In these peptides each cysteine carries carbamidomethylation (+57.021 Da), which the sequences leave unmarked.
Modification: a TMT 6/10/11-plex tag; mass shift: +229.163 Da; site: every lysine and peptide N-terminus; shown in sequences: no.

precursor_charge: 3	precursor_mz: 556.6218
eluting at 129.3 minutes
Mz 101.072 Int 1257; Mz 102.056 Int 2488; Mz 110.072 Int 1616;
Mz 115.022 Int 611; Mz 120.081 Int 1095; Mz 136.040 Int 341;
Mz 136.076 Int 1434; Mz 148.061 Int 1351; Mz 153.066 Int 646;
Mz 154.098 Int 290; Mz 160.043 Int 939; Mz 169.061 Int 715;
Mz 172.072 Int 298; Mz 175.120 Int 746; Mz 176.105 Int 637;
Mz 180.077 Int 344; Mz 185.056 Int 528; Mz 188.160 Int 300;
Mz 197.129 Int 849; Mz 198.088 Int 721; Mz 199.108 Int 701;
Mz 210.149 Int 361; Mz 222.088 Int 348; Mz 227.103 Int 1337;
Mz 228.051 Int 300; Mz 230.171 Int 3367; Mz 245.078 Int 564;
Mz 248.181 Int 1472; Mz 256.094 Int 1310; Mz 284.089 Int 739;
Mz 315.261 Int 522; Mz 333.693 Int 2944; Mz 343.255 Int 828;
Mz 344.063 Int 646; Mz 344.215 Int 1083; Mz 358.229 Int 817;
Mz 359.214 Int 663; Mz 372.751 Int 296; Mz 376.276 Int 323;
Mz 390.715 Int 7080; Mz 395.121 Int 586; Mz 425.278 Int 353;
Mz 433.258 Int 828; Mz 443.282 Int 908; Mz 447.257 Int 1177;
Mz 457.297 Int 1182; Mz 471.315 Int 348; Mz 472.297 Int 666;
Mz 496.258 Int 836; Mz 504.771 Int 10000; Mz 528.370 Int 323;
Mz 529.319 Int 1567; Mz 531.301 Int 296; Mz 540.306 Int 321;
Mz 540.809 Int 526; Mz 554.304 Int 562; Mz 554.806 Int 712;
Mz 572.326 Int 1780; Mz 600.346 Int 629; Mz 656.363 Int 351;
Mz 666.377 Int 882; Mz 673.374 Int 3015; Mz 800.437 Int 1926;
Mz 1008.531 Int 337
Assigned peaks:
148.061	y1
343.255	b1
529.319	b3
666.377	b4
333.693	b4++
390.715	b5++
447.257	b6++
1008.531	b7
504.771	b7++
554.304	b8++
245.078	y2-NH3
496.258	b7-NH3++
315.261	a1
172.072	internal GN
102.056	Imm-E
110.072	Imm-H
230.171	cleaved tag
554.806	b8++ M+1
Suggested sequence: LGEHNIDVLEGNE (confidence 0.99)
Modifications: only the fixed ones | Formula: C68[13C]4H115N18[15N]O26 | Monoisotopic mass: 1666.8365 Da | Explained intensity: 51% | Bonds covered: 8 of 12 | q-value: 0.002 | Protein match: Trypsin (P00761) | Protein positions: 58-70 | Observed mass: 1666.844 Da | Specificity: one end was not made by the enzyme | Residues the ladder does not order: G2-E3, L9-N12

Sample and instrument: The sample was sourced from Mus musculus. Sample details: material: pancreatic islets; extract: acyl-RAC palmitoylated protein enrichment. Protease used: trypsin. The data come from Q Exactive HF.